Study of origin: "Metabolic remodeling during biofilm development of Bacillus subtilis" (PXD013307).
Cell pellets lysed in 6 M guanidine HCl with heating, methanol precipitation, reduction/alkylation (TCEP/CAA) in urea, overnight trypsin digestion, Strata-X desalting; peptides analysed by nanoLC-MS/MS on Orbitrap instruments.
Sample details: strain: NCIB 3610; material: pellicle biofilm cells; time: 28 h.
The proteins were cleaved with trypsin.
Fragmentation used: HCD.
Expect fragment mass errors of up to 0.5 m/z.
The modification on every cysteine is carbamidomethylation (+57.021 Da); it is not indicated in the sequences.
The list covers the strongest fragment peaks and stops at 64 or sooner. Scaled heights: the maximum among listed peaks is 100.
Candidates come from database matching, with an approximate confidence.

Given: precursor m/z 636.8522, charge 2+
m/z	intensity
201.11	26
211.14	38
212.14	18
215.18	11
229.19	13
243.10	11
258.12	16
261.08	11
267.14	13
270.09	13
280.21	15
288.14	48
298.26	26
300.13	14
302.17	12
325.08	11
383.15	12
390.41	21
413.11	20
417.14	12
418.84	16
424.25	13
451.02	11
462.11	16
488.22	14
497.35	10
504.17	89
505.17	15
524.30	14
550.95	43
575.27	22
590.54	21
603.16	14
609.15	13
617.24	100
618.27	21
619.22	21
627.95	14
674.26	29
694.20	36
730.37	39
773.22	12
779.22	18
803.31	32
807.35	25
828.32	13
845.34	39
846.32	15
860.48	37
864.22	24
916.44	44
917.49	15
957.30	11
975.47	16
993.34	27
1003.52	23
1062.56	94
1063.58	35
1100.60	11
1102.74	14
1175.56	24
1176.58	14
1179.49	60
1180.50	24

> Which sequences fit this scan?
PLSDSVVLWTR 0.99

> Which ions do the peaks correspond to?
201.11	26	none
211.14	38	b2
212.14	18	none
215.18	11	none
229.19	13	none
243.10	11	none
258.12	16	y2-H2O
261.08	11	none
267.14	13	none
270.09	13	a3
280.21	15	b3-H2O
288.14	48	none
298.26	26	b3
300.13	14	none
302.17	12	none
325.08	11	none
383.15	12	none
390.41	21	none
413.11	20	b4
417.14	12	none
418.84	16	none
424.25	13	none
451.02	11	none
462.11	16	y3
488.22	14	y8 2+
497.35	10	none
504.17	89	none
505.17	15	none
524.30	14	none
550.95	43	none
575.27	22	y4
590.54	21	none
603.16	14	none
609.15	13	none
617.24	100	none
618.27	21	none
619.22	21	none
627.95	14	parent-H2O 2+
674.26	29	y5
694.20	36	none
730.37	39	none
773.22	12	none
779.22	18	none
803.31	32	none
807.35	25	none
828.32	13	none
845.34	39	none
846.32	15	none
860.48	37	y7
864.22	24	none
916.44	44	none
917.49	15	none
957.30	11	none
975.47	16	y8
993.34	27	none
1003.52	23	none
1062.56	94	y9
1063.58	35	y9 M+1
1100.60	11	none
1102.74	14	none
1175.56	24	y10
1176.58	14	y10 M+1
1179.49	60	none
1180.50	24	none

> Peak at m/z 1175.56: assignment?
The peak at m/z 1175.56 comes from y10, that is, the last 10 residues (LSDSVVLWTR), charge 1+.

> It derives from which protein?
Alkaline phosphatase D (phoD, P42251), residues 74 to 84.

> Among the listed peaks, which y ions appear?
y3, y4, y5, y7, y8, y9 and y10.